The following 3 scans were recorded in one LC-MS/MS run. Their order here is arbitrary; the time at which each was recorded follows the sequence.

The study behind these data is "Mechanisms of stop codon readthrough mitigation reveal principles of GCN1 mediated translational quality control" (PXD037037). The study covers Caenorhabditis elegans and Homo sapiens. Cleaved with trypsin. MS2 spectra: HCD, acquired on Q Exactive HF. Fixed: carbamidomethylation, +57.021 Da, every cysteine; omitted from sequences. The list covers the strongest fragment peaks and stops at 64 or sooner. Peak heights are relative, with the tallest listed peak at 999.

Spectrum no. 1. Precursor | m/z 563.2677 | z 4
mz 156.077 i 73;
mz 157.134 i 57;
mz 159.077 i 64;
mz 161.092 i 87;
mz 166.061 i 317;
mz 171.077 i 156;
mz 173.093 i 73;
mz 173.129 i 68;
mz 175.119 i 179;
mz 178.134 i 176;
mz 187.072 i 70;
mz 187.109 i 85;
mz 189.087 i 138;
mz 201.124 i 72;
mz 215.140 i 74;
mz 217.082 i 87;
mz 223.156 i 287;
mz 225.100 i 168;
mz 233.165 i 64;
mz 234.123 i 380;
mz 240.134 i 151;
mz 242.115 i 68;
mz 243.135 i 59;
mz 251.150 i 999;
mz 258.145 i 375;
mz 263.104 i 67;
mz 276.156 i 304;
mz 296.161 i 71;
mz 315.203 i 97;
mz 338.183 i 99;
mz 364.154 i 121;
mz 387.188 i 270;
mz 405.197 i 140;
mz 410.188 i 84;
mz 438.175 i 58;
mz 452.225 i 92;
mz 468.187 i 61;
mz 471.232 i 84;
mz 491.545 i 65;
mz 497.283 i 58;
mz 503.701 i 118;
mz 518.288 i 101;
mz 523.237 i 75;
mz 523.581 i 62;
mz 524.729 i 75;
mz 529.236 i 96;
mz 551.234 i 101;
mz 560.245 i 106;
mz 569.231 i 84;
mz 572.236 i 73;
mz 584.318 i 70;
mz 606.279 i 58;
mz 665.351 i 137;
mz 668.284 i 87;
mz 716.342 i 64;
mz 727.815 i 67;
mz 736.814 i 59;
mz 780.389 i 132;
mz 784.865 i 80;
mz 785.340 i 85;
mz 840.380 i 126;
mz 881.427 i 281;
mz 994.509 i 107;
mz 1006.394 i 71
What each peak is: 159.08 = internal DA-CO; 161.09 = internal ST-CO; 171.08 = internal ST-H2O; 173.09 = internal TA; 187.07 = internal DA; 189.09 = internal ST; 215.14 = internal LT; 217.08 = internal TD; 223.16 = a2; 225.10 = internal HS; 243.14 = internal IE; 251.15 = b2; 258.15 = y2-H2O; 263.10 = internal DF; 276.16 = y2; 338.18 = b3; 364.15 = internal TDF; 387.19 = y3-H2O; 405.20 = y3; 410.19 = b8++; 438.18 = internal HNDA; 518.29 = y4; 523.58 = y13+++; 524.73 = b10++; 529.24 = b15+++; 551.23 = b11-H2O++; 560.25 = b11++; 665.35 = y5; 716.34 = y12++; 780.39 = y6; 784.87 = y13++; 881.43 = y7; 994.51 = y8
Hits: {"LHSTAGN[+0.9840]HNDAHLTDFIEEK": "fairly confident, 90%"}
Elution time: 74.4 minutes

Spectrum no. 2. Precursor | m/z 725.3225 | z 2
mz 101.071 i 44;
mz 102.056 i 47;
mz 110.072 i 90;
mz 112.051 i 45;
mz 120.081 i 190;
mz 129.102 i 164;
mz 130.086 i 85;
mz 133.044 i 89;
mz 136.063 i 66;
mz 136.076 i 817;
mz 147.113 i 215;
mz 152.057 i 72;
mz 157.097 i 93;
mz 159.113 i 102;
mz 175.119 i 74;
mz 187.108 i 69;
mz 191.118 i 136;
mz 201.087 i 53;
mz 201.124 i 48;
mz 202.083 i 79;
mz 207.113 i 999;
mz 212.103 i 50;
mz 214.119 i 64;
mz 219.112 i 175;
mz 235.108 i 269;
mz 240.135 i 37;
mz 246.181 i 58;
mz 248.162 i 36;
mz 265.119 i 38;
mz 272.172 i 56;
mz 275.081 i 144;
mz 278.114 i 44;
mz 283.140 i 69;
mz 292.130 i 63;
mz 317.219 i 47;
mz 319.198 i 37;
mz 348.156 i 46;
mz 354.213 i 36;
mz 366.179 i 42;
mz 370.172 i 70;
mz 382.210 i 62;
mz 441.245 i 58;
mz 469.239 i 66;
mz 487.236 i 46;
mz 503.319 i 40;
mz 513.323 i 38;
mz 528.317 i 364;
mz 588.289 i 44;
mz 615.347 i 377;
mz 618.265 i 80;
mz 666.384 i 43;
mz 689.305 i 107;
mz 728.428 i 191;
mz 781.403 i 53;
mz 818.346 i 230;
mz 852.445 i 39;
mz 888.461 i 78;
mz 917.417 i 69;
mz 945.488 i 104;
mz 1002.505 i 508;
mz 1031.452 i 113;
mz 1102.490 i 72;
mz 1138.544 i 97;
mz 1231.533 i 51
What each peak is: 102.06 = Imm-E; 120.08 = Imm-F; 133.04 = Imm-C(cam); 175.12 = y1; 191.12 = a2; 219.11 = b2; 272.17 = y2; 348.16 = b3; 618.27 = y5; 689.31 = y6; 818.35 = y7; 917.42 = y8; 1031.45 = y9; 1102.49 = y10; 1231.53 = y11
Hits: {"FAEANVEAGQ[+0.9840]CPR": "fairly confident, 85%"}
Elution time: 57.7 minutes

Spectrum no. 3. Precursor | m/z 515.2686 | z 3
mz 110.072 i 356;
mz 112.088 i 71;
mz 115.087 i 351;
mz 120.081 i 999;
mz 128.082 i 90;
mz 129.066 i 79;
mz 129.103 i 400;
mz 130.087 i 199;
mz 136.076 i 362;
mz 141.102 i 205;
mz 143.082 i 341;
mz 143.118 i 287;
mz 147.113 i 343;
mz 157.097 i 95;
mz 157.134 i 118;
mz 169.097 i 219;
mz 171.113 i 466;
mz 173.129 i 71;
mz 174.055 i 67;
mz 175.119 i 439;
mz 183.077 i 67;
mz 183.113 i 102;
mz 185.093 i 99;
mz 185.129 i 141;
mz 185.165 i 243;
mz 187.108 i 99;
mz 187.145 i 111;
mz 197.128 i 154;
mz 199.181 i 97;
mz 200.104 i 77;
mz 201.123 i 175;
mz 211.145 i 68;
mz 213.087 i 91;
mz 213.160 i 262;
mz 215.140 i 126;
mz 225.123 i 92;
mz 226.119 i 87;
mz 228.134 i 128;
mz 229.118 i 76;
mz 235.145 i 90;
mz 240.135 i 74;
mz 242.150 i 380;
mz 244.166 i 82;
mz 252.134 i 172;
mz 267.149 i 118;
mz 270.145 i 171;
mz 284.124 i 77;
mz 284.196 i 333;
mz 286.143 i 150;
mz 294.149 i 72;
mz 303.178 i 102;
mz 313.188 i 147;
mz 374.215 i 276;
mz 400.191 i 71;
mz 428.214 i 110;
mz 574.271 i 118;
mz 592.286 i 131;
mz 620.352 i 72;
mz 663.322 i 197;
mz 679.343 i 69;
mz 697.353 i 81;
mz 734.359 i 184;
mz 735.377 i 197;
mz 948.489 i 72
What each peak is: 112.09 = Imm-R-NH3; 115.09 = a2; 143.08 = b2; 175.12 = y1; 242.15 = b3; 252.13 = internal PAT-H2O; 270.15 = internal PAT; 284.12 = internal ADP; 303.18 = y2; 313.19 = b4; 374.22 = y3; 428.21 = b5; 574.27 = y4-H2O; 592.29 = y4; 663.32 = y5; 679.34 = b8-H2O; 697.35 = b8; 734.36 = y6; 948.49 = y8
Hits: {"AAVADPATLAAW[+31.9898]AQR": "fairly confident, 90%"}
Elution time: 125.7 minutes